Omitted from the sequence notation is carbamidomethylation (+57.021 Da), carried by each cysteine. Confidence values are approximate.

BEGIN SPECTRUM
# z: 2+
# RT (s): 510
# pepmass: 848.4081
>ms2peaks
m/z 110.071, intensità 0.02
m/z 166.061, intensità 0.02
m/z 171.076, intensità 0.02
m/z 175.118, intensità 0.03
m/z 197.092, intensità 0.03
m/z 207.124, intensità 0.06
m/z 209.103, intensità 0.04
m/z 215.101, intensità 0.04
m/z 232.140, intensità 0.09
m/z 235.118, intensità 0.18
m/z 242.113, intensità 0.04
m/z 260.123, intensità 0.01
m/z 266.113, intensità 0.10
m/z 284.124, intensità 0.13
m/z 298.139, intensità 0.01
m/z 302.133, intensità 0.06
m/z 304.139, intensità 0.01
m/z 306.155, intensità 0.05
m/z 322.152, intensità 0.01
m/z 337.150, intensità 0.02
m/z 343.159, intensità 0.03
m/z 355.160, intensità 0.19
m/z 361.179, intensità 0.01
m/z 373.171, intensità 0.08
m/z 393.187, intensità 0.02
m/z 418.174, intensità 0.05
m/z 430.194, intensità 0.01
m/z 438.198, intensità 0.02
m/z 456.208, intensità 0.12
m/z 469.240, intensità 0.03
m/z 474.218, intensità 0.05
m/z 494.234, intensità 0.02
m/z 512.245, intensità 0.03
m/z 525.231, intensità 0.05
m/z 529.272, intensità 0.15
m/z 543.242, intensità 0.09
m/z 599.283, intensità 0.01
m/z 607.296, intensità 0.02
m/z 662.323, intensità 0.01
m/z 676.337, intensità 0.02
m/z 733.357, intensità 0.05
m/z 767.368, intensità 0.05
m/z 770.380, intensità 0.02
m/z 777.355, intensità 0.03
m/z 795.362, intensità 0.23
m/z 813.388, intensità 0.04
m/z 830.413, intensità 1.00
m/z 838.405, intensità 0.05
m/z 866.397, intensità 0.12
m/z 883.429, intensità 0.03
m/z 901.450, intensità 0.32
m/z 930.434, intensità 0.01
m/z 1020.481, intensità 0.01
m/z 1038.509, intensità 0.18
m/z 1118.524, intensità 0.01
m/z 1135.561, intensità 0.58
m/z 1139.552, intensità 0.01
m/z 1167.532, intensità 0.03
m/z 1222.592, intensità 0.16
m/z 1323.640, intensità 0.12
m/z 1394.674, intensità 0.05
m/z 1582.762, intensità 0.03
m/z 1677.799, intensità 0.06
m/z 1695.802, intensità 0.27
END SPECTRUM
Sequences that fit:
#1 [Acetyl]-ATSATSPHAPGFPAEGR (99%)
Modified residues: acetylation on the N-terminus
Monoisotopic mass: 1694.8012 Da
Precursor mass error: +0.2 ppm
Bonds covered: 15 of 16
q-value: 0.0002
Residues the ladder does not order: P13-A14
Assigned peaks:
110.071,imm H
175.118,y1
197.092,b2-H2O
207.124,int(PH-CO)
209.103,int(HA)
215.101,b2
232.140,y2
235.118,int(PH)
242.113,int(TSA-H2O)
260.123,int(TSA)
284.124,b3-H2O
298.139,int(PAE)
302.133,b3
304.139,int(SPH-H2O)
306.155,int(PHA)
322.152,int(SPH)
355.160,b4-H2O
361.179,y3
373.171,b4
393.187,int(SPHA)
456.208,b5-H2O
474.218,b5
512.245,y5-NH3
529.272,y5
543.242,b6-H2O
599.283,int(PGFPAE)
607.296,int(PHAPGF)
662.323,y13++
676.337,y6
733.357,y7
767.368,a8
777.355,b8-H2O
795.362,b8
813.388,y8-NH3
830.413,y8
838.405,a9
866.397,b9
901.450,y9
1020.481,b11
1038.509,y10
1118.524,y11-NH3
1135.561,y11
1139.552,a12
1167.532,b12
1222.592,y12
1323.640,y13
1394.674,y14
1582.762,y16
1695.802,precursor

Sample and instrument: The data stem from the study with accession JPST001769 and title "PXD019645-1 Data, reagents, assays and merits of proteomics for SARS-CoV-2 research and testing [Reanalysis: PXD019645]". Proteins were digested with trypsin. Spectra from Orbitrap Fusion Lumos.